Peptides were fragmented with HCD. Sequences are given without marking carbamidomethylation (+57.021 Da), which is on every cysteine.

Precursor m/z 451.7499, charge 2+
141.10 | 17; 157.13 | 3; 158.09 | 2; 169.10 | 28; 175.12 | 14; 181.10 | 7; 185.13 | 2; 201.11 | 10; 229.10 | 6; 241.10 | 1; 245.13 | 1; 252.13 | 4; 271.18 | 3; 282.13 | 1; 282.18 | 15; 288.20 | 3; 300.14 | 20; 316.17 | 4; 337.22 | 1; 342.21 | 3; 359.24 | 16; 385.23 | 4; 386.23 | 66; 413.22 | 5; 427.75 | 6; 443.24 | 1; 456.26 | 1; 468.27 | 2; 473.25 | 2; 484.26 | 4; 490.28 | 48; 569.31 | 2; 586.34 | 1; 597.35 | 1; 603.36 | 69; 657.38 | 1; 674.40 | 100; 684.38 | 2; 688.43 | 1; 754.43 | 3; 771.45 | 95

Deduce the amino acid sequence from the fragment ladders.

Neutral mass 901.485 Da (precursor m/z 451.7499, 2+).

Reading from the C-terminal end, the y series starts at water plus a proton (19.018):
y1 175.12: +156.10 = R
y2 288.20: +113.08 = L/I
y3 359.24: +71.04 = A
y4 490.28: +131.04 = M
y5 603.36: +113.08 = L/I
y6 674.40: +71.04 = A
y7 771.45: +97.05 = P
MH+ exceeds the last y ion by 131.04, corresponding to M

Stepping through the b ions from the N-terminus, beginning from a proton (1.007):
b2 229.10: +228.09 = a gap that fits D + L/I, or E + V, or M + P, or N + N (order open)
b3 300.14: +71.04 = A
b4 413.22: +113.08 = L/I

We match the spectrum to MPALMALR, calculated mass 901.488 Da. Telling L from I takes more than these masses.

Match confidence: firm, 99%
Fragment ions:
y1: 175.12
y2: 288.20
y3: 359.24
y4: 490.28
y5: 603.36
y6: 674.40
y7: 771.45
y7++: 386.23
b2: 229.10
b3: 300.14
b4: 413.22
y1-NH3: 158.09
y2-NH3: 271.18
y3-NH3: 342.21
y4-NH3: 473.25
y5-NH3: 586.34
y6-NH3: 657.38
y7-NH3: 754.43
b3-H2O: 282.13
a2: 201.11
a4: 385.23
parent-NH3++: 443.24
int(PA-CO): 141.10
int(AL-CO): 157.13
int(PA): 169.10
int(AL): 185.13
int(LM): 245.13
int(PAL): 282.18
int(ALM): 316.17
int(PALMA): 484.26
int(PALMAL): 597.35